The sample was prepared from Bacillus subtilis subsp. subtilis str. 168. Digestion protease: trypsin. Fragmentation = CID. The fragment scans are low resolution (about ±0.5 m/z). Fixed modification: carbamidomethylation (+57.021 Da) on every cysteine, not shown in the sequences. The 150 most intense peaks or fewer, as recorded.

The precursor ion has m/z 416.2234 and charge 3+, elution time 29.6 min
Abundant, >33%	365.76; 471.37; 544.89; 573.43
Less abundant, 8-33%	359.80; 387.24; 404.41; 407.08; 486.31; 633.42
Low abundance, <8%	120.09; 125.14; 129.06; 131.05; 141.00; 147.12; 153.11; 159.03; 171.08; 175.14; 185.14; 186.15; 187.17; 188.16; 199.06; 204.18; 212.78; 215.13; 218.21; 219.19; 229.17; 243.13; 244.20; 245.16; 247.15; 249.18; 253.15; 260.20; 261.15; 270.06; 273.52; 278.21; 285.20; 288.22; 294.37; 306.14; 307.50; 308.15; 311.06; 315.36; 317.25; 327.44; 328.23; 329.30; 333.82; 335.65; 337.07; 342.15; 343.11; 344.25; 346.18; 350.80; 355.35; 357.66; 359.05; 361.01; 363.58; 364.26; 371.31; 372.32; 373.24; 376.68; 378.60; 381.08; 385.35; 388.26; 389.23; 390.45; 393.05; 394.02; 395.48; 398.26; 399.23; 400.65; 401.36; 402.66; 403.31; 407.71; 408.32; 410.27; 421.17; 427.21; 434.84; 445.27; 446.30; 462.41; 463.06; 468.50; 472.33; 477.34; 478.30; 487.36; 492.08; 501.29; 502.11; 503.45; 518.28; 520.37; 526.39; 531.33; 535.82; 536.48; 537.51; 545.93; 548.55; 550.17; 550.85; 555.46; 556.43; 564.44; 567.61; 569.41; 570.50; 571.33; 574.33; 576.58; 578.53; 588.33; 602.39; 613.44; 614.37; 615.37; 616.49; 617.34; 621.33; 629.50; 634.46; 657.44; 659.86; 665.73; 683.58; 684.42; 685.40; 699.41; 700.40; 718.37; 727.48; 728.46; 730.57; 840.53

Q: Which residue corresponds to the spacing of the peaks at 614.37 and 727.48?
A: The step is 113.11; leucine or isoleucine (L/I) has residue mass 113.08 and matches it.

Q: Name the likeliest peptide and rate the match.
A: TGFTLIHSGWK
Match confidence: near certain, 99%
Other contenders: none in contention

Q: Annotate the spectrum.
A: 120.09 (imm. F), 131.05 (a2), 288.22 (b3-H2O), 306.14 (b3), 364.26 (y6^2), 407.08 (b4), 471.37 (y8^2), 477.34 (y4), 478.30 (y4 iso1), 544.89 (y9^2), 573.43 (y10^2), 614.37 (y5), 615.37 (y5 iso1), 633.42 (b6), 634.46 (b6 iso1), 727.48 (y6), 728.46 (y6 iso1)

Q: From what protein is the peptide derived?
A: Uncharacterized protein YndB (yndB, O31806), residues 96 to 106.